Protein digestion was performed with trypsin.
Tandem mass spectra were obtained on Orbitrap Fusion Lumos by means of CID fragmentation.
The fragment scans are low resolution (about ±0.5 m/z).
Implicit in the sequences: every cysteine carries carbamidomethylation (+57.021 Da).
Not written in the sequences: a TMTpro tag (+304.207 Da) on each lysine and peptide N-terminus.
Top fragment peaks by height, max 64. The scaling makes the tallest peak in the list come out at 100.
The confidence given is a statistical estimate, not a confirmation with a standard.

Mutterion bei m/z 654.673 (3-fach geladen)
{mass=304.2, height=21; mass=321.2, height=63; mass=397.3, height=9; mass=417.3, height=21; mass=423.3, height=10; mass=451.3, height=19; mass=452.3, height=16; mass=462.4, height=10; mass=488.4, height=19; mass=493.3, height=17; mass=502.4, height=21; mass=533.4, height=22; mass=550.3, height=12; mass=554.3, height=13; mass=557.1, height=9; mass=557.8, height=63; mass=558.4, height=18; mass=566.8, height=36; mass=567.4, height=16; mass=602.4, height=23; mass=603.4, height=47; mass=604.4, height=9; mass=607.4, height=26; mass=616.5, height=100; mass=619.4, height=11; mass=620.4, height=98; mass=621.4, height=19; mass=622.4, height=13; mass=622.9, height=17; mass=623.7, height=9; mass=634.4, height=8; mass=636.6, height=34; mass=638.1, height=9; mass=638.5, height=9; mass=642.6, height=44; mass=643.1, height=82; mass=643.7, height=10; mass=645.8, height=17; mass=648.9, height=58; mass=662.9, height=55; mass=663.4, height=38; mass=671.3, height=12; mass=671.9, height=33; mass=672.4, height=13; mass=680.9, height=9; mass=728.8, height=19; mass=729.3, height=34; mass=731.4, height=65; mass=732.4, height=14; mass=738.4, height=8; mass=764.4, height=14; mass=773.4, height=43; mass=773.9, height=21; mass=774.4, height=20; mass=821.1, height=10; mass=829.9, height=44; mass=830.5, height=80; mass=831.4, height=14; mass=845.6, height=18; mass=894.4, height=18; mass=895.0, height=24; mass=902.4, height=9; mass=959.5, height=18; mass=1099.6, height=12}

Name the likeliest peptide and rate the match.
EVSPGAGTEVQDALER
P(correct): 0.99

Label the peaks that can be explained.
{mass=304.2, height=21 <y2>; mass=321.2, height=63 <?>; mass=397.3, height=9 <?>; mass=417.3, height=21 <y3>; mass=423.3, height=10 <?>; mass=451.3, height=19 <?>; mass=452.3, height=16 <?>; mass=462.4, height=10 <?>; mass=488.4, height=19 <y4>; mass=493.3, height=17 <b8-H2O 2+>; mass=502.4, height=21 <b8 2+>; mass=533.4, height=22 <b2>; mass=550.3, height=12 <?>; mass=554.3, height=13 <?>; mass=557.1, height=9 <?>; mass=557.8, height=63 <b9-H2O 2+>; mass=558.4, height=18 <?>; mass=566.8, height=36 <b9 2+>; mass=567.4, height=16 <?>; mass=602.4, height=23 <b3-H2O>; mass=603.4, height=47 <y5>; mass=604.4, height=9 <y5 M+1>; mass=607.4, height=26 <b10-H2O 2+>; mass=616.5, height=100 <b10 2+>; mass=619.4, height=11 <?>; mass=620.4, height=98 <b3>; mass=621.4, height=19 <b3 M+1>; mass=622.4, height=13 <?>; mass=622.9, height=17 <?>; mass=623.7, height=9 <?>; mass=634.4, height=8 <?>; mass=636.6, height=34 <?>; mass=638.1, height=9 <?>; mass=638.5, height=9 <?>; mass=642.6, height=44 <?>; mass=643.1, height=82 <?>; mass=643.7, height=10 <?>; mass=645.8, height=17 <?>; mass=648.9, height=58 <parent-H2O 3+>; mass=662.9, height=55 <?>; mass=663.4, height=38 <?>; mass=671.3, height=12 <?>; mass=671.9, height=33 <y13 2+>; mass=672.4, height=13 <?>; mass=680.9, height=9 <?>; mass=728.8, height=19 <?>; mass=729.3, height=34 <?>; mass=731.4, height=65 <y6>; mass=732.4, height=14 <y6 M+1>; mass=738.4, height=8 <?>; mass=764.4, height=14 <?>; mass=773.4, height=43 <b13 2+>; mass=773.9, height=21 <?>; mass=774.4, height=20 <?>; mass=821.1, height=10 <b14-H2O 2+>; mass=829.9, height=44 <b14 2+>; mass=830.5, height=80 <y7>; mass=831.4, height=14 <y7 M+1>; mass=845.6, height=18 <b6>; mass=894.4, height=18 <b15 2+>; mass=895.0, height=24 <?>; mass=902.4, height=9 <?>; mass=959.5, height=18 <y8>; mass=1099.6, height=12 <?>}

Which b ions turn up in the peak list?
b2, b3, b6, b8, b9, b10, b13, b14 and b15.